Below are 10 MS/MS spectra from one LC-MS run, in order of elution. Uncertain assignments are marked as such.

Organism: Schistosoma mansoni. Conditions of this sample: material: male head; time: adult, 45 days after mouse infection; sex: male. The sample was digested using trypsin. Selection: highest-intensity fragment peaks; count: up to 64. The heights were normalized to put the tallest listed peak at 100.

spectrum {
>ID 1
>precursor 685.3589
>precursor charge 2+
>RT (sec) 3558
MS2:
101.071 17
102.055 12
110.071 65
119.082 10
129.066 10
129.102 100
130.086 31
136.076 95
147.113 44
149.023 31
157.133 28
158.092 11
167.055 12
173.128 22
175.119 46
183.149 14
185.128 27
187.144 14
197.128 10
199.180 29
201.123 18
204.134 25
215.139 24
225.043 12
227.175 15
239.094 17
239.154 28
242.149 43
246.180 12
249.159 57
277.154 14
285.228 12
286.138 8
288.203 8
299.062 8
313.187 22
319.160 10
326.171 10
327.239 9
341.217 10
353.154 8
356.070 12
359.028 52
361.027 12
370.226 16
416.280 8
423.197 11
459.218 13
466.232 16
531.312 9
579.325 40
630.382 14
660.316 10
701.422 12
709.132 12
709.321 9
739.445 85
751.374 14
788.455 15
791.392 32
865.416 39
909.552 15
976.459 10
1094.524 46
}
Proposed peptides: {"LISQHPIDFN[+0.9840]GK": "secure, 98%"}
PTMs: deamidation on N10
Precursor error: -0.4 ppm
Matched intensity: 29%
Bonds covered: 6 of 11
Protein's organism: Schistosoma mansoni
Matched peaks: {"imm(Q)": 101.071, "imm(H)": 110.071, "y1-H2O": 129.102, "y1-NH3": 130.086, "y1": 147.113, "a2": 199.180, "y2": 204.134, "b2": 227.175, "y3": 319.160, "internal PID": 326.171, "internal SQH": 353.154, "y4": 466.232, "b5": 579.325, "y7": 791.392}

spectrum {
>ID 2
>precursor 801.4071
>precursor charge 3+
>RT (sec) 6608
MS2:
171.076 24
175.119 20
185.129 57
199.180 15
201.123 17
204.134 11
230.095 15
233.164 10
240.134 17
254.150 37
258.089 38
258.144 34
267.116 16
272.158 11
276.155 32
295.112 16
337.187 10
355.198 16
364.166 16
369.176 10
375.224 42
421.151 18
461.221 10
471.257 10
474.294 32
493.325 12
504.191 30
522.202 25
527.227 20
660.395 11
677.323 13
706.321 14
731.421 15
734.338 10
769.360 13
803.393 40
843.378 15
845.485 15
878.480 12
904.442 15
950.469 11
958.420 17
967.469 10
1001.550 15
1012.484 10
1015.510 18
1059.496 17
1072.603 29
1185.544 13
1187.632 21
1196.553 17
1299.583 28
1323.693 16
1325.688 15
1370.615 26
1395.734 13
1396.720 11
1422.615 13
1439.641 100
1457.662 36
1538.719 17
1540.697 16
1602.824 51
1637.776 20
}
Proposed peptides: {"ALSTPC[+57.0215]YTIAHN[+0.9840]AGVNASVVVEK": "secure, 98%"}
PTMs: carbamidomethylation on C6 and deamidation on N12
Precursor error: +2.0 ppm
Matched intensity: 34%
Bonds covered: 13 of 22
Matched peaks: {"b2": 185.129, "b3-H2O": 254.150, "y2-H2O": 258.144, "b3": 272.158, "y2": 276.155, "b4-H2O": 355.198, "y3": 375.224, "y4": 474.294, "internal TPC[+57.0215]Y": 522.202, "y6": 660.395, "internal PC[+57.0215]YTIA": 706.321, "y7": 731.421, "y8": 845.485, "y10": 1001.550, "y19²⁺": 1015.510, "y11": 1072.603, "y12": 1187.632, "y14": 1395.734, "b15-NH3": 1540.697}

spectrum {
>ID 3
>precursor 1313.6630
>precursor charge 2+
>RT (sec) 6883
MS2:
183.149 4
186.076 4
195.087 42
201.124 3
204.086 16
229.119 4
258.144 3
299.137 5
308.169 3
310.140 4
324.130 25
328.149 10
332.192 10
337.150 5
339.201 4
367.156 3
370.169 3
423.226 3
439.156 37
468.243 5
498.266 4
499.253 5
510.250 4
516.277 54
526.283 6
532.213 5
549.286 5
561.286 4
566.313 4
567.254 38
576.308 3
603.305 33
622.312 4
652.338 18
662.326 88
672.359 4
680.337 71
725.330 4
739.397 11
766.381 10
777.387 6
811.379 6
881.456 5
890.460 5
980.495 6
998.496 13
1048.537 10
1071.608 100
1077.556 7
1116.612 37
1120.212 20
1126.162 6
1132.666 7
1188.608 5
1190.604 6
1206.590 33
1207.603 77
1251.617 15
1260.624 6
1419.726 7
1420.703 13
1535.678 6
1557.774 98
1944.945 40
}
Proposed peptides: {"GHEDKIPISIDN[+0.9840]VPETIYSPSNAK as its M+1 isotope": "favoured, 80%", "GHEDKIPISIDNVPETIYSPSNAK as its M+2 isotope": "outside chance, 10%"}
Deamidation and a 13C precursor both add about 1 Da.
Protein's organism: Schistosoma mansoni
Matched peaks for the leading candidate: {"b2": 195.087, "y2-NH3": 201.124, "internal ID": 229.119, "internal PSN": 299.137, "internal PET-H2O": 310.140, "b3": 324.130, "internal PET": 328.149, "y3": 332.192, "internal PSNA": 370.169, "b4": 439.156, "y5-H2O": 498.266, "y5-NH3": 499.253, "y5": 516.277, "internal PISID": 526.283, "b5": 567.254, "y6": 603.305, "a6": 652.338, "b6-H2O": 662.326, "b6": 680.337, "y7": 766.381, "b7": 777.387, "b8": 890.460, "y9": 980.495, "b11-NH3": 1188.608, "y11": 1206.590, "y22-NH3²⁺": 1207.603, "b13": 1419.726, "y13": 1420.703}

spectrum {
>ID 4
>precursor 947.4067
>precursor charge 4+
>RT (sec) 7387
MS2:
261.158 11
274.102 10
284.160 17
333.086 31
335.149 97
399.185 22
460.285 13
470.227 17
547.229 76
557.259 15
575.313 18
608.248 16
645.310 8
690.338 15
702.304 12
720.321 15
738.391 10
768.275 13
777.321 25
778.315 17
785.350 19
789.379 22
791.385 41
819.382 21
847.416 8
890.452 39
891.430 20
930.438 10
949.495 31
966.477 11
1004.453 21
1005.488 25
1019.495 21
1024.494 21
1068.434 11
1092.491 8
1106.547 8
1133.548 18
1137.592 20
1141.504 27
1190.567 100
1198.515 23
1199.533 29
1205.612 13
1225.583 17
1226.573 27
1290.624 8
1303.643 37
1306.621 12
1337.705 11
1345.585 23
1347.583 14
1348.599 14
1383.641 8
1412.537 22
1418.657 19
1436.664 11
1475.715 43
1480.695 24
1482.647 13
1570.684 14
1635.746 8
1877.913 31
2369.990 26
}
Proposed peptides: {"SGEPVSDASYVFLN[+0.9840]GQSTM[+15.9949]NDSHFGHNLTEPDC[+57.0215]R as its M+1 isotope": "favoured, 75%", "SGEPVSDASYVFLNGQSTM[+15.9949]N[+0.9840]DSHFGHNLTEPDC[+57.0215]R as its M+1 isotope": "outside chance, 10%"}
Protein's organism: Schistosoma mansoni
Matched peaks for the leading candidate: {"b3": 274.102, "internal PVS": 284.160, "y2": 335.149, "internal PVSD": 399.185, "b5": 470.227, "y4": 547.229, "b6": 557.259, "y6": 777.321, "y13²⁺": 785.350, "y8": 1004.453, "b11": 1092.491, "y9": 1141.504, "y10": 1198.515, "y11": 1345.585, "y23²⁺": 1347.583, "y12": 1482.647, "b16-NH3": 1635.746, "y21-CH4SO": 2369.990}

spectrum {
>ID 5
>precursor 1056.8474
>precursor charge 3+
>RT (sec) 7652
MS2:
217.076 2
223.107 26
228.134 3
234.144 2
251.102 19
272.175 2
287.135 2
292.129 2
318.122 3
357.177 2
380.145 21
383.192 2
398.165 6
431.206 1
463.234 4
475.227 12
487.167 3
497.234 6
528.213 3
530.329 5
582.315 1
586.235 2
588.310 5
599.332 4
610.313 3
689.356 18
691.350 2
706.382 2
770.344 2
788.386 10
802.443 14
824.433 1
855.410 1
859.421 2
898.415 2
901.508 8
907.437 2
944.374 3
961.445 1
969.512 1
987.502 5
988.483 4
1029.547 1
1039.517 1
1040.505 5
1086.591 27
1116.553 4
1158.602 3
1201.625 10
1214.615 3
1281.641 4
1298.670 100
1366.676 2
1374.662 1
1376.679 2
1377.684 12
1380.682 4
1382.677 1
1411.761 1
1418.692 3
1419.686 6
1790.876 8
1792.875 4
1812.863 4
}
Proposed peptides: {"LNEAEKEFQSM[+15.9949]QNAIGFGVAGAAPGSGLSDR as its M+1 isotope": "favoured, 75%"}
Matched peaks: {"b2": 228.134, "b3": 357.177, "y7": 691.350, "y8": 788.386, "y9": 859.421, "b8": 961.445, "y11": 987.502, "y12-H2O": 1040.505, "y14": 1214.615, "y16": 1418.692, "y16 iso1": 1419.686}

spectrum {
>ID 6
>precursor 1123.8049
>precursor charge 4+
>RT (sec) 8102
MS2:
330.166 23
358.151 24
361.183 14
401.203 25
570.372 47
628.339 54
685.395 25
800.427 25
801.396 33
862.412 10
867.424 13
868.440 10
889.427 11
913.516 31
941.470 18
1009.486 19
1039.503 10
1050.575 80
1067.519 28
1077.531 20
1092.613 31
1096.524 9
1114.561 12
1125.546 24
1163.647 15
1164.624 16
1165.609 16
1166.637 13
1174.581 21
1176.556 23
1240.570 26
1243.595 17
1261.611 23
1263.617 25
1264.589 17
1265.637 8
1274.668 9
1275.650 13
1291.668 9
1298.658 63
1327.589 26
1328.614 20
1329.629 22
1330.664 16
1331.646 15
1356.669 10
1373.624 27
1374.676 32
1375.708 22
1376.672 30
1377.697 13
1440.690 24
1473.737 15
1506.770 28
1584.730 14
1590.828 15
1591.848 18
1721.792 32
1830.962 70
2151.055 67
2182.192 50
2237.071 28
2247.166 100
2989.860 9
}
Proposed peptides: {"TDLAVTHEAASYNPNHITAQQYFSPNINTQIHLDDIGRPK as its M+2 isotope": "uncertain, 50%", "TDLAVTHEAASYNPNHITAQQ[+0.9840]YFSPNINTQIHLDDIGRPK as its M+1 isotope": "outside chance, 15%", "TDLAVTHEAASYNPNHITAQ[+0.9840]QYFSPNINTQIHLDDIGRPK as its M+1 isotope": "outside chance, 10%", "TDLAVTHEAASYNPN[+0.9840]HITAQQYFSPNINTQIHLDDIGRPK as its M+1 isotope": "outside chance, 5%"}
Deamidation and a 13C precursor both add about 1 Da.
Protein's organism: Schistosoma mansoni
Matched peaks for the leading candidate: {"b3": 330.166, "b4": 401.203, "y5": 570.372, "y6": 685.395, "y7": 800.427, "b8": 867.424, "y8": 913.516, "b10": 1009.486, "y9": 1050.575, "b11": 1096.524, "y19²⁺": 1114.561, "y10": 1163.647, "y11-NH3": 1274.668, "b13": 1373.624, "y12-NH3": 1375.708, "b15": 1584.730, "b16": 1721.792, "y16": 1830.962}

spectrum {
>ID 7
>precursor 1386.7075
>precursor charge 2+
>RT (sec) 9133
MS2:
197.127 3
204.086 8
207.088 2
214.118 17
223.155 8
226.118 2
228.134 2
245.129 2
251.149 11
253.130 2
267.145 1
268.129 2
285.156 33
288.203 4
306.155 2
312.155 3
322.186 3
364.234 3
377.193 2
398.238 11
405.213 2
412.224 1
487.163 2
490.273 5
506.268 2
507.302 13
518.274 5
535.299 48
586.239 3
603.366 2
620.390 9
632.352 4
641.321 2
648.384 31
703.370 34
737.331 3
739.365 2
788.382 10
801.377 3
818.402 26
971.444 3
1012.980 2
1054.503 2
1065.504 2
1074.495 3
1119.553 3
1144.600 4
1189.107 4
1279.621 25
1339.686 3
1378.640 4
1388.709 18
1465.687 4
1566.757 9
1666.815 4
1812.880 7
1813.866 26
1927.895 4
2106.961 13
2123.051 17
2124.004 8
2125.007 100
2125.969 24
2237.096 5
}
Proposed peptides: {"NVAIHLPVDFVTADKFADDANTEIR as its M+1 isotope": "secure, 99%"}
PTMs: none
Matched intensity: 72%
Bonds covered: 13 of 24
Matched peaks: {"internal PV": 197.127, "b2": 214.118, "internal IH-CO": 223.155, "internal IH": 251.149, "b3-H2O": 267.145, "b3-NH3": 268.129, "b3": 285.156, "y2": 288.203, "internal PVD": 312.155, "internal AIH": 322.186, "internal IHL": 364.234, "b4": 398.238, "a5": 507.302, "b5-NH3": 518.274, "b5": 535.299, "a6": 620.390, "b6": 648.384, "y6": 703.370, "y7-NH3": 801.377, "y7": 818.402, "y11": 1279.621, "y13": 1465.687, "y14": 1566.757, "y16": 1812.880, "y17": 1927.895, "b20-NH3": 2123.051, "y19": 2124.004, "y19 iso1": 2125.007, "y20": 2237.096}

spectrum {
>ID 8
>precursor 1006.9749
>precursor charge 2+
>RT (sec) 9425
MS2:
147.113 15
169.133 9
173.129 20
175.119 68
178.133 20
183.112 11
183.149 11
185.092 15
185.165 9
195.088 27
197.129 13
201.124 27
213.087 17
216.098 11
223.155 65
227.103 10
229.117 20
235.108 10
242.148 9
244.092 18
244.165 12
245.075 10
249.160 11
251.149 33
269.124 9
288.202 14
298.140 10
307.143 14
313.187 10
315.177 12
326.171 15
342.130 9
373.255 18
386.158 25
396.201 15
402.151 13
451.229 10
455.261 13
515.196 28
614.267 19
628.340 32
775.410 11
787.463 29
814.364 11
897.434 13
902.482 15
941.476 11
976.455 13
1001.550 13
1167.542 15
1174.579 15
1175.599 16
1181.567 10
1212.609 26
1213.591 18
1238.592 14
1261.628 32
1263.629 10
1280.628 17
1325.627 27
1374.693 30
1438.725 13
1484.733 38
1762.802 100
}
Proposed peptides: {"HIYN[+0.9840]GFLSEENAYLWR": "favoured, 70%"}
Matched peaks: {"y1": 175.119, "a2": 223.155, "b2": 251.149, "b3-H2O": 396.201, "y9": 1167.542, "y10": 1280.628, "y12": 1484.733, "y14": 1762.802}

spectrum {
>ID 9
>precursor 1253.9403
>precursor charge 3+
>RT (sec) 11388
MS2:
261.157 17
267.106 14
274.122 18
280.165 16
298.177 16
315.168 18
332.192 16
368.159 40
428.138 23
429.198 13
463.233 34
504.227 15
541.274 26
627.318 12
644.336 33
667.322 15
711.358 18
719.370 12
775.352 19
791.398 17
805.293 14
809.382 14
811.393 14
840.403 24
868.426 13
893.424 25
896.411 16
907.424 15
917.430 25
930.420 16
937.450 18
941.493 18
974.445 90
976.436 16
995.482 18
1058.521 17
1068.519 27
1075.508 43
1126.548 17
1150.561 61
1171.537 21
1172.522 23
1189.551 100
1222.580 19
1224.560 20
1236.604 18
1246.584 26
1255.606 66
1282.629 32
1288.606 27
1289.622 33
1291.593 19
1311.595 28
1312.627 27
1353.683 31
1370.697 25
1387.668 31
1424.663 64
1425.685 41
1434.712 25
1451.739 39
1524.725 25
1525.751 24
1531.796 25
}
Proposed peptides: {"NVFNVHENLTLAVNSAASIGC[+57.0215]C[+57.0215]VVNTGPEDIMQGK as its M+1 isotope": "uncertain, 45%", "NVFNVHEN[+0.9840]LTLAVNSAASIGC[+57.0215]C[+57.0215]VVNTGPEDIMQGK": "uncertain, 40%"}
Deamidation and a 13C precursor both add about 1 Da.
Protein's organism: Schistosoma mansoni
Matched peaks for the leading candidate: {"internal HE": 267.106, "y3-NH3": 315.168, "y3": 332.192, "y4": 463.233, "b6": 711.358, "b7": 840.403, "y8": 917.430, "y17-H2O²⁺": 930.420, "b18²⁺": 941.493, "y9": 974.445, "y10": 1075.508, "b10-H2O": 1150.561, "y11-H2O": 1171.537, "y11-NH3": 1172.522, "y11": 1189.551, "y12": 1288.606, "y13": 1387.668, "b13-NH3": 1434.712, "b13": 1451.739, "y29²⁺": 1524.725, "b29-H2O²⁺": 1525.751}

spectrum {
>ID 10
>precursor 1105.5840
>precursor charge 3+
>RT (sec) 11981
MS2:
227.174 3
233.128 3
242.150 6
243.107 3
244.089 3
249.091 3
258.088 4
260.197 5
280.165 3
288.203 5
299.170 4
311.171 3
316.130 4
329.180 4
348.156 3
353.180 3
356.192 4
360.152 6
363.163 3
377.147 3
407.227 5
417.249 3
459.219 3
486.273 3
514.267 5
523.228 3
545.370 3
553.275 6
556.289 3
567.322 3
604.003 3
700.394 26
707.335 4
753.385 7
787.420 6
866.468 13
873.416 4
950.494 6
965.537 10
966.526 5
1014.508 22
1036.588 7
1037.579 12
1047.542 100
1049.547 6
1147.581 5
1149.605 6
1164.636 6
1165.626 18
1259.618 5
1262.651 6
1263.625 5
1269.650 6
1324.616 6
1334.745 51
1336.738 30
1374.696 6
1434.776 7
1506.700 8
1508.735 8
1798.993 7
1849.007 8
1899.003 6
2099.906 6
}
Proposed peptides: {"TLNSPDFLKPILNQLIDENTPYSPSVELR as its M+1 isotope": "probable, 90%"}
PTMs: none
Matched intensity: 46%
Bonds covered: 10 of 28
Protein's organism: Schistosoma mansoni
Matched peaks: {"internal IL": 227.174, "internal QL": 242.150, "internal NQ": 243.107, "y2": 288.203, "b3-H2O": 311.171, "b3": 329.180, "internal PYS": 348.156, "internal LNQ": 356.192, "internal PDF": 360.152, "y3": 417.249, "y6": 700.394, "y7": 787.420, "y8": 950.494, "y9": 1047.542, "y20²⁺": 1149.605, "y11": 1262.651, "y23-H2O²⁺": 1334.745, "y13": 1506.700}